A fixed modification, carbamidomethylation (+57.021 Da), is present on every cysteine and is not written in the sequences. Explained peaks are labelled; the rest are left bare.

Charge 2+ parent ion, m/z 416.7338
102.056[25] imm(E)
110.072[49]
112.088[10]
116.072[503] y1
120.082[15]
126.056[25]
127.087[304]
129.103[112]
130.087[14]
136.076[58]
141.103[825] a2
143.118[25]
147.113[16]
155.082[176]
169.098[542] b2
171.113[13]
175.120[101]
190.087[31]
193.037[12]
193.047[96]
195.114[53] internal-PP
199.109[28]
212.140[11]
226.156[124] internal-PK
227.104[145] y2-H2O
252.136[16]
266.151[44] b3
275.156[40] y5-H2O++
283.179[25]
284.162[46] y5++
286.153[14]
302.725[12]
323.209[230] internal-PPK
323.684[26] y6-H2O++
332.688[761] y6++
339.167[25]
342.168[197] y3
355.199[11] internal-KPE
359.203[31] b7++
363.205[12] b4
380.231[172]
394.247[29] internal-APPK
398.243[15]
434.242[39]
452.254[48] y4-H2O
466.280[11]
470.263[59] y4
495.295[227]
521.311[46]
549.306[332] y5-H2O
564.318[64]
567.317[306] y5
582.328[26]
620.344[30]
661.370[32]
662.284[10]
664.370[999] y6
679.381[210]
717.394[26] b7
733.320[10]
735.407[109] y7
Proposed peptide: PAPPKPEP (confident)
Modifications: none; Elemental formula: C39H61N9O11; Calculated mass: 831.4491 Da; Mass error: +4.8 ppm; Cleavages seen: 6 of 7; Measured neutral mass: 831.453 Da; Residues the ladder does not order: P6-E7

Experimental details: Taxonomy: Homo sapiens. The sample: material: saliva; clinical group: healthy; fraction: 5. Tandem mass spectra were obtained by HCD.